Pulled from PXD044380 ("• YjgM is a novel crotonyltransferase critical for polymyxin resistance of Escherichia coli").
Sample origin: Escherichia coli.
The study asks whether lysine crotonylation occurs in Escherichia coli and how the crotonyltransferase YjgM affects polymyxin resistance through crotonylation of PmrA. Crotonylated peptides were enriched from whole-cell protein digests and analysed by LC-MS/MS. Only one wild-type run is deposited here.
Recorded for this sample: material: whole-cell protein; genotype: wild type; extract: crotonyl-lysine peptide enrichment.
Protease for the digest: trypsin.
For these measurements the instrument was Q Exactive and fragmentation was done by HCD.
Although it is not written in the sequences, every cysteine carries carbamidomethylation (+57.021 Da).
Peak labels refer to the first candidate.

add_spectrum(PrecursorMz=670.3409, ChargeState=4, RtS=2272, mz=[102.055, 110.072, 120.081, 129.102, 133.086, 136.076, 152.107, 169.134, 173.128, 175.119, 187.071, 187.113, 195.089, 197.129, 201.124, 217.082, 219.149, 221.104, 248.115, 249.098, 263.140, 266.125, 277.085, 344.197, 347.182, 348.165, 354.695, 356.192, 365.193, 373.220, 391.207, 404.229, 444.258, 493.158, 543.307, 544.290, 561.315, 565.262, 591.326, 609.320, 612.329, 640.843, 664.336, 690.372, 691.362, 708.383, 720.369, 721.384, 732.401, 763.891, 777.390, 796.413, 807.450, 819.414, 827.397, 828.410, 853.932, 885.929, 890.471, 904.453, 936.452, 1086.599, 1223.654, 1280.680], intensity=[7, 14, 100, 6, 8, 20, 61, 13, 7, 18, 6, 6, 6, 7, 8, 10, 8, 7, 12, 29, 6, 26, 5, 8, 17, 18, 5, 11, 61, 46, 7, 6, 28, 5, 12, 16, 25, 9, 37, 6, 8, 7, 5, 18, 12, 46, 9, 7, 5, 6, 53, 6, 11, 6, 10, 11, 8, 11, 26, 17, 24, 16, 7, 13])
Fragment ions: {"175.119": "y1 +R", "373.220": "y3 +PT", "187.113": "y3^2", "444.258": "y4 +A", "591.326": "y5 +F", "720.369": "y6 +E", "777.390": "y7 +G", "890.471": "y8 +L", "1086.599": "y9 +K[Crotonyl]", "1223.654": "y10 +H", "612.329": "y10^2", "1280.680": "y11 +G", "640.843": "y11^2", "690.372": "y12^2 +V", "763.891": "y13^2 +M[Oxidation]", "828.410": "y14^2 +E", "885.929": "y15^2 +D", "936.452": "y16^2 +T", "266.125": "b2 +QH", "365.193": "b3 +V", "561.315": "b5 +PV", "708.383": "b6 +F", "354.695": "b6^2", "807.450": "b7 +V", "404.229": "b7^2", "356.192": "y3-NH3", "796.413": "y14-CH4SO^2", "819.414": "y14-H2O^2", "853.932": "y15-CH4SO^2", "904.453": "y16-CH4SO^2", "248.115": "b2-H2O", "249.098": "b2-NH3", "347.182": "b3-H2O", "348.165": "b3-NH3", "543.307": "b5-H2O", "544.290": "b5-NH3", "691.362": "b6-NH3", "169.134": "int(VP-CO)", "173.128": "int(VT-CO)", "187.071": "int(GE)", "195.089": "int(GH)", "197.129": "int(VP)", "201.124": "int(VT)", "217.082": "int(TD)", "277.085": "int(EM[Oxidation])", "344.197": "int(PVF)", "391.207": "int(GHK[Crotonyl])", "493.158": "int(TDEM[Oxidation])", "102.055": "imm(E)", "110.072": "imm(H)", "120.081": "imm(F)"}
Peptide candidates: {"QHVPVFVTDEM[Oxidation]VGHK[Crotonyl]LGEFAPTR": 0.99}
Molecular formula: C121H184N32O35S
Theoretical neutral mass: 2677.3323 Da
Error: +0.8 ppm
Share of listed intensity explained: 85%
Bond coverage: 19 of 22
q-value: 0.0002
From protein: Small ribosomal subunit protein uS19 (rpsS, P0A7U5)
Protein positions: 56-78
Measured neutral mass: 2677.334 Da